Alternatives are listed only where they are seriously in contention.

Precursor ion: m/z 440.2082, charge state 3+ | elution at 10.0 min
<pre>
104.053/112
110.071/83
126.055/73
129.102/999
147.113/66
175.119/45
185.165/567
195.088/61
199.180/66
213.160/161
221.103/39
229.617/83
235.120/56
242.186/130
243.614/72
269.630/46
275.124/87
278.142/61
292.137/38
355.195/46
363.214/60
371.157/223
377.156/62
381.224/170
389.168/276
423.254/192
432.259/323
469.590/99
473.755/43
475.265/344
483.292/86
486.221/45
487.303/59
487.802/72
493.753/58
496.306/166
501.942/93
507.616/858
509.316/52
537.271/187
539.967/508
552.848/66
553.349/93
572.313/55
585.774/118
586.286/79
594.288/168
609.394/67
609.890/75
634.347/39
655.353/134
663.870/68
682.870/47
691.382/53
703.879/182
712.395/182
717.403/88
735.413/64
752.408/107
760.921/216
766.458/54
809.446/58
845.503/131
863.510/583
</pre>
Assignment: MNSGGCNIRNPR, 0.90
Mass error: -0.2 ppm
Matched intensity: 8%
Species: Akkermansia muciniphila
Peak labels:
104.053: imm M
175.119: y1
493.753: y9++
537.271: y10++
585.774: y11-NH3++
594.288: y11++
752.408: y6-NH3

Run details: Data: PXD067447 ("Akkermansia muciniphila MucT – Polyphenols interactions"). Sample organism: Akkermansia muciniphila ATCC BAA-835. Sample details: strain: MucT (ATCC BAA-835); material: cells; medium: basal medium; treatment: vehicle control; time: 21 h. Digestion was done with trypsin. Fragmentation was carried out by HCD, with Orbitrap Exploris 480 as the instrument.